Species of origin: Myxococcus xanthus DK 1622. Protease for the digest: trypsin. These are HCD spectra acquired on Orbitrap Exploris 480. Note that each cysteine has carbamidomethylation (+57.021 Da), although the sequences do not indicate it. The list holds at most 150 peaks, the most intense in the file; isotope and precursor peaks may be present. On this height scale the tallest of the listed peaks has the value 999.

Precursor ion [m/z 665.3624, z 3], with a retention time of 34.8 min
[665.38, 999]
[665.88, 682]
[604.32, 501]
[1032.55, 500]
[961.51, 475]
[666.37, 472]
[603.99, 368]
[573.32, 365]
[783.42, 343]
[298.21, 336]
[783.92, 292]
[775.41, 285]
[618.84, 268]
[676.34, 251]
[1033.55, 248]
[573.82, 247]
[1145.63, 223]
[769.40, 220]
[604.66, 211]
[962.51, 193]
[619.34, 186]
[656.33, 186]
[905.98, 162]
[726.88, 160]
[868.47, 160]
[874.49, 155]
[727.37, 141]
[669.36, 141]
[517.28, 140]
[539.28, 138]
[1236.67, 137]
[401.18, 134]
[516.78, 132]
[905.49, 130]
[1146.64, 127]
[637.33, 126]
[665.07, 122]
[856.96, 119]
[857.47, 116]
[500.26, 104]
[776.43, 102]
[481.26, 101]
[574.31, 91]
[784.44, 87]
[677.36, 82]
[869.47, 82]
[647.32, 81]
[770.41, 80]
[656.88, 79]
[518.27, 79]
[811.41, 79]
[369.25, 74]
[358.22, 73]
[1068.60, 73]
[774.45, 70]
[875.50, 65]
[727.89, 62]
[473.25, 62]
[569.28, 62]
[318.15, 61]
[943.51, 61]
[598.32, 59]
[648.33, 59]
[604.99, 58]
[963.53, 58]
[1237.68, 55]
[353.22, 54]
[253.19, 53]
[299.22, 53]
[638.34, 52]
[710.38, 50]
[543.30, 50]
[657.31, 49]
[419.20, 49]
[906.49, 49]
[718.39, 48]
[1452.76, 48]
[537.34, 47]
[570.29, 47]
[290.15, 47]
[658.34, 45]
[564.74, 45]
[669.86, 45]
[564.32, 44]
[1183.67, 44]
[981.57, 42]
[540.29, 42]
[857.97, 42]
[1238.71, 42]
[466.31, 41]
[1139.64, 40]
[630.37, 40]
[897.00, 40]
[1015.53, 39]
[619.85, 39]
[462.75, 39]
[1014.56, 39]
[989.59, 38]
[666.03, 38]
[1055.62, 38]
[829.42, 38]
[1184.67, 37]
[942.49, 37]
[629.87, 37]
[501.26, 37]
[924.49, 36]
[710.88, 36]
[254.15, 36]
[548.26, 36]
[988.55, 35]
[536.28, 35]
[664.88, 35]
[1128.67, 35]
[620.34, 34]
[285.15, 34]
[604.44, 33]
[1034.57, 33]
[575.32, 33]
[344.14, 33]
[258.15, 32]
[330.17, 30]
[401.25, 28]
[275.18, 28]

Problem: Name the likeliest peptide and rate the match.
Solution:
* AIPFLDTPASIVLSHQER	near certain

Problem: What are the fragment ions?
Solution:
604.32 → y_16+++ isotope
603.99 → y_16+++
783.42 → y_14++
783.92 → y_14++ isotope
618.84 → y_11++
769.40 → y_6
604.66 → y_16+++ 2nd isotope
619.34 → y_11++ isotope
726.88 → y_13++
868.47 → y_7
727.37 → y_13++ isotope
669.36 → y_12++
1236.67 → y_11
905.49 → y_16++
856.96 → y_15++
869.47 → y_7 isotope
1068.60 → y_9
569.28 → y_4
604.99 → y_16+++ 3rd isotope
963.53 → y_8-H2O
1452.76 → y_13
669.86 → y_12++ isotope
1139.64 → y_10
285.15 → y_4++